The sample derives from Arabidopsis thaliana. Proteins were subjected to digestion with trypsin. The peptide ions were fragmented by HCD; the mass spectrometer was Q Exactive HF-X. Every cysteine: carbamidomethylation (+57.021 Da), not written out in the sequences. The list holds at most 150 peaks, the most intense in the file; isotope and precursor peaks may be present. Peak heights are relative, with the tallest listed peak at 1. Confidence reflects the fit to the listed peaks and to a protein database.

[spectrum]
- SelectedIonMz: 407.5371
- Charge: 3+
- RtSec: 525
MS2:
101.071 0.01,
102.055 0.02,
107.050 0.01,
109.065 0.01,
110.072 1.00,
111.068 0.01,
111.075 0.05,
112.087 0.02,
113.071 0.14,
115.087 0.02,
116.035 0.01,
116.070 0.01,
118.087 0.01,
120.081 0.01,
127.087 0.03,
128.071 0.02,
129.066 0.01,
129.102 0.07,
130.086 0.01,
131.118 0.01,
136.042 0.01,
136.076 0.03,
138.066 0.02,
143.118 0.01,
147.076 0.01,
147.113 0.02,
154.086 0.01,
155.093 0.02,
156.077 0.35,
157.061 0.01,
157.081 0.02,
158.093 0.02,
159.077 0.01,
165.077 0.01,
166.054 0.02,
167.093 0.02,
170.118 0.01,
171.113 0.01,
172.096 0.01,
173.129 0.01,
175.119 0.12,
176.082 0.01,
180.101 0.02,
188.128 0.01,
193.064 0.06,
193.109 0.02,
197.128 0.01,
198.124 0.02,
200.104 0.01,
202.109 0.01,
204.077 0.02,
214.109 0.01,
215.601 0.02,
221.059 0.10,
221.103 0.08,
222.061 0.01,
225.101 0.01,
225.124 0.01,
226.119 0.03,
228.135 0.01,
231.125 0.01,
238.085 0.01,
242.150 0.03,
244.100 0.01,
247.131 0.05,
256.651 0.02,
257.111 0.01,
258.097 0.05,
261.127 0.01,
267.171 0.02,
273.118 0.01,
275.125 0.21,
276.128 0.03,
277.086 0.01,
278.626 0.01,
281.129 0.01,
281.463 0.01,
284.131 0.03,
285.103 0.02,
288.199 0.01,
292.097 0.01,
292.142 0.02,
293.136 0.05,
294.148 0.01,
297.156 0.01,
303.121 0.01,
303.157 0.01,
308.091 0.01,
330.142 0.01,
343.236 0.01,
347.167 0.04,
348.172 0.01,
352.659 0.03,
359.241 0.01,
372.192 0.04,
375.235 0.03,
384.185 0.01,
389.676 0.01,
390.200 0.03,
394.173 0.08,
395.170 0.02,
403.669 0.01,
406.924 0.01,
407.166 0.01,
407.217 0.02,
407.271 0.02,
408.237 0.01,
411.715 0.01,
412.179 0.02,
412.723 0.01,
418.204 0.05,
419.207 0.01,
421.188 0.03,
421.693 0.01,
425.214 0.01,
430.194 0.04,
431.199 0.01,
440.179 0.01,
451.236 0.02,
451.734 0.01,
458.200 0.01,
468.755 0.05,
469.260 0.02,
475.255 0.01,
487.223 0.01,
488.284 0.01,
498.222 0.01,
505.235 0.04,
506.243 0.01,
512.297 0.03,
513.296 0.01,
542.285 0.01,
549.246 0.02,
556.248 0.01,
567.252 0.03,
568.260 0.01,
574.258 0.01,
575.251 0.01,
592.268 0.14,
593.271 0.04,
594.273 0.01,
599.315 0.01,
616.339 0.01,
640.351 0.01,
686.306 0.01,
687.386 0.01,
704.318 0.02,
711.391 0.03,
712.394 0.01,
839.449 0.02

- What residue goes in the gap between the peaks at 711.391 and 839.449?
  The spacing of 128.058 matches glutamine (Q), whose residue mass is 128.059.

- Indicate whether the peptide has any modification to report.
  Yes, the peptide bears oxidation on M1.

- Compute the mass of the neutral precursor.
  1219.589 Da, i.e. (m/z − 1.00728) × 3.

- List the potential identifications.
  M[+15.9949]HPQAQHSLR - near certain, 99%

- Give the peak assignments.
  110.072 immonium H, 175.119 y1, 221.103 b2-CH4SO, 468.755 y8^2, 111.075 immonium H isotope, 711.391 y6, 375.235 y3, 512.297 y4, 112.087 immonium R-NH3, 285.103 b2, 469.260 y8^2 isotope, 839.449 y7, 256.651 y4^2, 158.093 y1-NH3, 101.071 immonium Q, 411.715 y7-NH3^2, 712.394 y6 isotope, 640.351 y5, 297.156 internal-PQA, 513.296 y4 isotope, 458.200 b8-H2O^2, 425.214 internal-PQAQ

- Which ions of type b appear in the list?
  b2.

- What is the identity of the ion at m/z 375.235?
  You are looking at y3 at m/z 375.235, which corresponds to the last 3 residues (SLR), charge 1+.